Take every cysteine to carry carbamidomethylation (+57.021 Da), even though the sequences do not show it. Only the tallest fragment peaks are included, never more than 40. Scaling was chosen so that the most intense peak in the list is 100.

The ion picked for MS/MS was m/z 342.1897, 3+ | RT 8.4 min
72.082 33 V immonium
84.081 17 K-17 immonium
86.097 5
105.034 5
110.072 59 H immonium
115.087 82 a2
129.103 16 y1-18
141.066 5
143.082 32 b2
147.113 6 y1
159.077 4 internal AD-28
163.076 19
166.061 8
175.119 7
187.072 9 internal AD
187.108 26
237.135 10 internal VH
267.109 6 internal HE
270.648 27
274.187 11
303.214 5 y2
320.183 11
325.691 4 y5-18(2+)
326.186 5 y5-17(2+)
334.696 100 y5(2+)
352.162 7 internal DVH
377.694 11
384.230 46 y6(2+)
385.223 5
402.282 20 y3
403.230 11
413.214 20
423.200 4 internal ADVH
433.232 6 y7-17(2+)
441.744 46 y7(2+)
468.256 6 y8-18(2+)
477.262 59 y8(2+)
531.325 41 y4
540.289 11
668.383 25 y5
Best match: AADVHEVRK 99%
Modifications: none
Formula: C43H73N15O14
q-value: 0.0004
Protein: Pyruvate kinase PKM (Pkm, P52480)
Protein positions: 248-256
Measured neutral mass: 1023.547 Da
Order not fixed by the main ion series: none

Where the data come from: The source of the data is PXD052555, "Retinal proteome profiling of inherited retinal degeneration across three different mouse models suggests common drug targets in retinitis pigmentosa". Sample: Mus musculus. Experimental condition: material: retina; genotype: Pde6b rd10 homozygous; health: retinitis pigmentosa model; time: postnatal day 38; setting: dark rearing to postnatal day 28, then cyclic light rearing for 9 days; sex: female. The digesting enzyme was trypsin. Fragmentation by HCD; spectra measured on Q Exactive.